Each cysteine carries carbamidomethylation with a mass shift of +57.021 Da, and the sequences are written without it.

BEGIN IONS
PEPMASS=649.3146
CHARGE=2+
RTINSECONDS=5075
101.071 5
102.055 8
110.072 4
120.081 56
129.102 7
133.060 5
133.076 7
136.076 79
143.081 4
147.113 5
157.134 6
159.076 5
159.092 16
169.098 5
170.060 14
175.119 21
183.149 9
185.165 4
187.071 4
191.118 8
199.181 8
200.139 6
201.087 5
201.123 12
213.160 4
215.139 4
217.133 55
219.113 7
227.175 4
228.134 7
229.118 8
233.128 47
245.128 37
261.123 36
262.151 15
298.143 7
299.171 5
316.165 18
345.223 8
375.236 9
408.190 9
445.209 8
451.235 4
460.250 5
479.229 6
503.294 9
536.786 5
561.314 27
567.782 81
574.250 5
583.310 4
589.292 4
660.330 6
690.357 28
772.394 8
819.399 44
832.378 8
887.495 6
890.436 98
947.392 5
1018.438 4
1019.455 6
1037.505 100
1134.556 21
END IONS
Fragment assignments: y1 (175.119) | y2 (262.151) | y3 (375.236) | y4 (561.314) | y5 (690.357) | y6 (819.399) | y7 (890.436) | y8 (1037.505) | y9 (1134.556) | y9++ (567.782) | b2 (261.123) | b3 (408.190) | b4 (479.229) | a2 (233.128) | a4 (451.235) | internal FA-CO (191.118) | internal AE (201.087) | internal LS (201.123) | internal PF-CO (217.133) | internal FA (219.113) | internal PF (245.128) | internal PFA (316.165) | internal PFAE (445.209) | internal PFAEE (574.250) | immonium E (102.055) | immonium F (120.081) | immonium Y (136.076) | immonium W (159.092)
Match: YPFAEEWLSR
Match confidence: 99%
Alternative assignments: none in contention
Mods: none; Chemical formula: C62H84N14O17; Precursor mass error: +0.6 ppm; Matched intensity: 80%; Bonds covered: 9 of 9; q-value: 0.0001; Protein: A-type flavoprotein (GL50803_0010358, E2RTY8); Residues: 59-68; Measured neutral mass: 1296.615 Da
Apparently also in the isolation window: VEPAELTAIADGDAEDIGR [z=3] - b2 (229.118) | y3 (345.223) | y4 (460.250) | y5 (589.292) | y6 (660.330) | y8 (832.378) | y10 (1018.438)

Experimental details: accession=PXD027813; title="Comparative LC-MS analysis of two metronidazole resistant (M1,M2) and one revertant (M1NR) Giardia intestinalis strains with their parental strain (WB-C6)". Species of origin: Giardia lamblia ATCC 50803. The proteins had been digested by trypsin. Acquisition details: instrument Q Exactive Plus, fragmentation HCD.